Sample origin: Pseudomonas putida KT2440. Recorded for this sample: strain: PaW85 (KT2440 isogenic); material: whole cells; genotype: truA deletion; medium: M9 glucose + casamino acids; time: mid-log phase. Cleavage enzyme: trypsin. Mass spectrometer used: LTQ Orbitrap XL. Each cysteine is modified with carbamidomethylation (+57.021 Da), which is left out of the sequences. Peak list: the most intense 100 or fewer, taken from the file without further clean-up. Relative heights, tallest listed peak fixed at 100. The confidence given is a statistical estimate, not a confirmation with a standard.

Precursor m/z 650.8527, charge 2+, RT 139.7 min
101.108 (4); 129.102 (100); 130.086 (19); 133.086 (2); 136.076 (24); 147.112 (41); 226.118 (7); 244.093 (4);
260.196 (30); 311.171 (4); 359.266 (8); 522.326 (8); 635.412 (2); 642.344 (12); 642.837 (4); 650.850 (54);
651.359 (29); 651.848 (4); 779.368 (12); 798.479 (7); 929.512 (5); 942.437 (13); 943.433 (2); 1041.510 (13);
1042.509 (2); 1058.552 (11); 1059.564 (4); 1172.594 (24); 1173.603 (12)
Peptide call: KNEMYLYVLK
Chance of being right: 99%
Lower-ranked matches: nothing close
PTMs: none
Chemical formula: C61H97N13O16S
Error: +0.9 ppm
Share of listed intensity explained: 91%
Bonds covered: 9 of 9
Protein: YcgL domain-containing protein PP_4590 (PP_4590, Q88E76)
Protein positions: 13-22
Species: Pseudomonas putida
Neutral mass: 1299.691 Da
Stretches of unproven order: none
Peak assignments:
* 129.102 = y1-H2O
* 650.850 = precursor(2+)
* 147.112 = y1
* 260.196 = y2
* 1172.594 = y9
* 136.076 = Y immonium
* 130.086 = y1-NH3
* 942.437 = b7
* 1041.510 = b8
* 642.344 = precursor-NH3(2+)
* 779.368 = b6
* 1173.603 = y9 isotope
* 1058.552 = y8
* 522.326 = y4
* 359.266 = y3
* 798.479 = y6
* 226.118 = b2-NH3
* 929.512 = y7
* 244.093 = int NE
* 101.108 = a1
* 1059.564 = y8 isotope
* 635.412 = y5
* 943.433 = b7 isotope
* 1042.509 = b8 isotope